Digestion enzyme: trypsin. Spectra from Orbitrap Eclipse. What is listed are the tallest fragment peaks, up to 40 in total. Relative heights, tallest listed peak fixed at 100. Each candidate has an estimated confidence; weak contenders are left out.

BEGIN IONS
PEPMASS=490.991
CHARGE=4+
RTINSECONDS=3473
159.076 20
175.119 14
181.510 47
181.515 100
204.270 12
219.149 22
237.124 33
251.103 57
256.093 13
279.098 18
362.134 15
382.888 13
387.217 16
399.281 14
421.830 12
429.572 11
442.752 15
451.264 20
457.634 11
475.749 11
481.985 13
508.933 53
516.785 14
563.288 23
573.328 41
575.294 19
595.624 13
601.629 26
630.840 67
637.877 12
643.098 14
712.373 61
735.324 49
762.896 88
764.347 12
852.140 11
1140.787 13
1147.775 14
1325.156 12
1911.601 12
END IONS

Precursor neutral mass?
The m/z less the proton mass (1.00728), all multiplied by 4, is 1959.935 Da.

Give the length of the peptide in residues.
Residues: 16.

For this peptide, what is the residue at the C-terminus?
Arginine, i.e. R.

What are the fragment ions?
159.076 = b2, 175.119 = y1, 251.103 = int. DY-CO, 256.093 = b3-H2O, 279.098 = int. DY, 387.217 = y6^2+, 442.752 = y7-NH3^2+, 451.264 = y7^2+, 508.933 = y12^3+, 516.785 = y8^2+, 563.288 = y13^3+, 573.328 = y9^2+, 601.629 = y14^3+, 630.840 = y10^2+, 712.373 = y11^2+, 762.896 = y12^2+

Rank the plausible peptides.
GTDYTYDLMKELEARR [99%]

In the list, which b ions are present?
b2.

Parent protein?
Uncharacterized protein (CHLRE_12g503450v5, A8IJK6), residues 323 to 338.

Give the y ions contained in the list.
y1, y6, y7, y8, y9, y10, y11, y12, y13 and y14.